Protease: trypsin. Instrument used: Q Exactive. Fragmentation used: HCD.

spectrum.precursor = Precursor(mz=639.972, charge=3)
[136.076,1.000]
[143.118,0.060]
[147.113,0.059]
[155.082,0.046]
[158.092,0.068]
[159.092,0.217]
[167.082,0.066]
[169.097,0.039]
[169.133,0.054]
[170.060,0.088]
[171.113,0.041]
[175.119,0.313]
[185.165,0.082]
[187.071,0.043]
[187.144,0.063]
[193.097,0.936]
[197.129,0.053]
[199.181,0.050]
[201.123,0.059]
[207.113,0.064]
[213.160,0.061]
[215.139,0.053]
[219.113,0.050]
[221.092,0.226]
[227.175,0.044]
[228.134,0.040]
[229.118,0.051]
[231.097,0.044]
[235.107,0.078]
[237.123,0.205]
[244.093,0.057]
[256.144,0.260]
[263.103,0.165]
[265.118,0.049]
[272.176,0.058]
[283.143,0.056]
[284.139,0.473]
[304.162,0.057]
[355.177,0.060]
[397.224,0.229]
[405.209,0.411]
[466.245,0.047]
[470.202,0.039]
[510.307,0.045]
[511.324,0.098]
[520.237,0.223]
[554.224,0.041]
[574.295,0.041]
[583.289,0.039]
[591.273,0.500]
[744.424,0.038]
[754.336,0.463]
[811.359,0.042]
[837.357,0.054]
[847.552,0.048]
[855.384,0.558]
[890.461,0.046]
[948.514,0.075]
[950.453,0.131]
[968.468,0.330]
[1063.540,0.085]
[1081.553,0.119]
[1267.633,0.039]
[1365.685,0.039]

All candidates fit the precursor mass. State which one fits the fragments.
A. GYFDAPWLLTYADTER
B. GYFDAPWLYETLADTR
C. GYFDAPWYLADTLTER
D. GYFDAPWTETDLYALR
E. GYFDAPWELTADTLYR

Pick A, GYFDAPWLLTYADTER. The counts of b and y ions that match are 13 for A, 8 for B, 8 for C, 6 for D and 6 for E.

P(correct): 99%
Annotation:
175.119	y1
304.162	y2
405.209	y3
520.237	y4
591.273	y5
754.336	y6
855.384	y7
968.468	y8
1081.553	y9
1267.633	y10
221.092	b2
554.224	b5
837.357	b7
158.092	y1-NH3
193.097	a2
169.097	internal AP
187.071	internal DA
187.144	internal LT-CO
197.129	internal LT-H2O
199.181	internal LL-CO
207.113	internal YA-CO
215.139	internal LT
227.175	internal LL
231.097	internal TE
235.107	internal YA
237.123	internal TY-CO
256.144	internal PW-CO
263.103	internal FD
265.118	internal TY
284.139	internal PW
355.177	internal APW
397.224	internal PWL
470.202	internal DAPW
510.307	internal PWLL
136.076	Y immonium
159.092	W immonium